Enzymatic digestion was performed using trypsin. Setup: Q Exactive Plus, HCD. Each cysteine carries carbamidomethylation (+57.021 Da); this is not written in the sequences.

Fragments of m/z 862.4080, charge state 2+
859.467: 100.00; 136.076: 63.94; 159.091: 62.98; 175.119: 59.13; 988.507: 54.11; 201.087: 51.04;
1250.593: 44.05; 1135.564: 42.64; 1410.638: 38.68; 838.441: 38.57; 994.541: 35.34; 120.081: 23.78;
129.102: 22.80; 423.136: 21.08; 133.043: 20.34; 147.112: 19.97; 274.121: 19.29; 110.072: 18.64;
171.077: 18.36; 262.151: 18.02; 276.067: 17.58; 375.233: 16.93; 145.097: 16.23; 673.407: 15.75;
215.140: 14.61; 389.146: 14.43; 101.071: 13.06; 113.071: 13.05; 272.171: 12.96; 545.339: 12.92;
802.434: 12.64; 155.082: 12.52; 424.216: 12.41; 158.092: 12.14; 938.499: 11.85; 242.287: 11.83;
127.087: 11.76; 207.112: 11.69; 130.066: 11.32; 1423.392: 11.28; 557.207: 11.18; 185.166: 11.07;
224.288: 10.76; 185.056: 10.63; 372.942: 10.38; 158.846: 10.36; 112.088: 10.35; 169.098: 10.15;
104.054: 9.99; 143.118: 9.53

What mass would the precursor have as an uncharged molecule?
1722.801 Da, which is the difference m/z − 1.00728 multiplied by 2.

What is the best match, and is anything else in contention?
- EALCDFEGEQGLISR: high

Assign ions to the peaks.
immonium Q 101.071 | immonium R-NH3 112.088 | immonium F 120.081 | immonium C(cam) 133.043 | y1-NH3 158.092 | y1 175.119 | b2 201.087 | y2 262.151 | int(LC) 274.121 | int(CD) 276.067 | y3 375.233 | int(LCD) 389.146 | int(CDF) 423.136 | y5 545.339 | y6 673.407 | y7 802.434 | y8 859.467 | y9 988.507 | y10 1135.564 | y11 1250.593 | y12 1410.638

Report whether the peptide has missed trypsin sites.
Missed sites: 0.

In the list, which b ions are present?
b2.

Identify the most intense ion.
m/z 859.467 = y8; the last 8 residues (GEQGLISR), charge 1+.